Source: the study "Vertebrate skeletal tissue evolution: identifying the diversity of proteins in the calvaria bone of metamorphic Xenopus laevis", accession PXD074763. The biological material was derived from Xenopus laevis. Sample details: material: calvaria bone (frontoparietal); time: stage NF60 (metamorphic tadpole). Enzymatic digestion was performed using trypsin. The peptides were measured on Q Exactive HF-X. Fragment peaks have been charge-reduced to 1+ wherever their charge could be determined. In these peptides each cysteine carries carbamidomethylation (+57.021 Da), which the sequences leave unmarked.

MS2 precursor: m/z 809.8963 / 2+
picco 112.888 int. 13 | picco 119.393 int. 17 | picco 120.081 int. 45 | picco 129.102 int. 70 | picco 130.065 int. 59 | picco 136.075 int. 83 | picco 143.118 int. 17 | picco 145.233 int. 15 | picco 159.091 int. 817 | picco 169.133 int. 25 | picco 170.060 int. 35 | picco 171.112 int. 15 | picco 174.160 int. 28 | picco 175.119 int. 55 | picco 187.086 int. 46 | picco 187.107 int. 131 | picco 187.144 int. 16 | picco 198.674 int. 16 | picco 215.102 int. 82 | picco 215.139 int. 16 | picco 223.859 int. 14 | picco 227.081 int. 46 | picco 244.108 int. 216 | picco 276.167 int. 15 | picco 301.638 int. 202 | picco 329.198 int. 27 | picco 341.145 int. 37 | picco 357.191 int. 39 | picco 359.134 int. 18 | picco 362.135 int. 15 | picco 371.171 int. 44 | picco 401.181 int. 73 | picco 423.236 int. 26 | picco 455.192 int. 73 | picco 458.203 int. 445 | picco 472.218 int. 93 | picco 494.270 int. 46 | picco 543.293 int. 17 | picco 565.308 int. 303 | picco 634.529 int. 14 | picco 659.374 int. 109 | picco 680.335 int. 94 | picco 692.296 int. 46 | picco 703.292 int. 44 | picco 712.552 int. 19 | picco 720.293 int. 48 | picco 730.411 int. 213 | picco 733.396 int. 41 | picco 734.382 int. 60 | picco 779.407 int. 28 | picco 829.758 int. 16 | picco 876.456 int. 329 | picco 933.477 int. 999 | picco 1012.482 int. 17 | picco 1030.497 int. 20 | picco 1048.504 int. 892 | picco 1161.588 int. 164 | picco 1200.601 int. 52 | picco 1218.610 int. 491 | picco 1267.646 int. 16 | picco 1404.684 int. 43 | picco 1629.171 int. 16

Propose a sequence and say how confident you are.
1. DVWGIDGPVDAAFTR (prob. 0.99)

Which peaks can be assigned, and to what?
120.081 (imm. F), 143.118 (int. GI-CO), 159.091 (imm. W), 171.112 (int. GI), 175.119 (y1), 187.107 (a2), 215.102 (b2), 244.108 (int. WG), 276.167 (y2), 357.191 (int. WGI), 401.181 (b3), 423.236 (y3), 458.203 (b4), 472.218 (int. WGID), 494.270 (y4), 565.308 (y5), 680.335 (y6), 779.407 (y7), 876.456 (y8), 933.477 (y9), 1030.497 (y10-H2O), 1048.504 (y10), 1161.588 (y11), 1200.601 (y12-H2O), 1218.610 (y12), 1404.684 (y13)

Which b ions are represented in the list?
b2, b3 and b4.

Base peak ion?
m/z 933.477 represents y9, namely the last 9 residues (GPVDAAFTR), charge 1+.

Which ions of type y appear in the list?
y1, y2, y3, y4, y5, y6, y7, y8, y9, y10, y11, y12 and y13.